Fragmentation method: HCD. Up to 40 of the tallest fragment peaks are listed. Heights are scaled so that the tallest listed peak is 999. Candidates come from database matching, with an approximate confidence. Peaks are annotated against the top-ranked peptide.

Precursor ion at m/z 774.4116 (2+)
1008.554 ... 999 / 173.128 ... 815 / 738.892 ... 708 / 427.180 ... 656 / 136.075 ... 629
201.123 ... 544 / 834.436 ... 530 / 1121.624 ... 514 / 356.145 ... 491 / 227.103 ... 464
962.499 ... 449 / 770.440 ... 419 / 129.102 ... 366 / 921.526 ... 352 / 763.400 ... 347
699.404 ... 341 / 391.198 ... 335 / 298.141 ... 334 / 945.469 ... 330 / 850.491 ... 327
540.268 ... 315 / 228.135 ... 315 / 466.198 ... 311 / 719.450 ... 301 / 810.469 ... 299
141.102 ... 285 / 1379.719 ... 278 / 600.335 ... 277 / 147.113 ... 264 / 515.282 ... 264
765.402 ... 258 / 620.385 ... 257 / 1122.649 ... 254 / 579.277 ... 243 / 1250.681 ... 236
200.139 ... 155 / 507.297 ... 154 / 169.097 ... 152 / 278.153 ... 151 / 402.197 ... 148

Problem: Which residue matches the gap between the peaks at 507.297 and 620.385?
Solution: The gap comes to 113.088. The residue that fits is leucine or isoleucine (L/I), residue mass 113.084.

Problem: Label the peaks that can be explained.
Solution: 147.113 y1; 278.153 y2; 507.297 y4; 620.385 y5; 719.450 y6; 850.491 y7; 921.526 y8; 1008.554 y9; 1121.624 y10; 1250.681 y11; 1379.719 y12; 738.892 y13²⁺; 169.097 b2; 298.141 b3; 427.180 b4; 540.268 b5; 129.102 y1-H2O; 141.102 a2; 765.402 p-H2O²⁺; 173.128 int(IS-CO); 201.123 int(IS); 227.103 int(PE); 356.145 int(PEE)

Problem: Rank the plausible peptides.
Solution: APEEISAMVLTKMK (prob. 99%)

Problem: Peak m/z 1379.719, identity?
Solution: Identity of m/z 1379.719: y12 - the last 12 residues (EEISAMVLTKMK), charge 1+.

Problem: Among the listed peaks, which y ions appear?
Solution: y1, y2, y4, y5, y6, y7, y8, y9, y10, y11, y12 and y13.

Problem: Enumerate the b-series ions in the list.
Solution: b2, b3, b4 and b5.

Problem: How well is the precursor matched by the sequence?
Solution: Referenced to the computed m/z of 774.4122, the error is -0.8 ppm.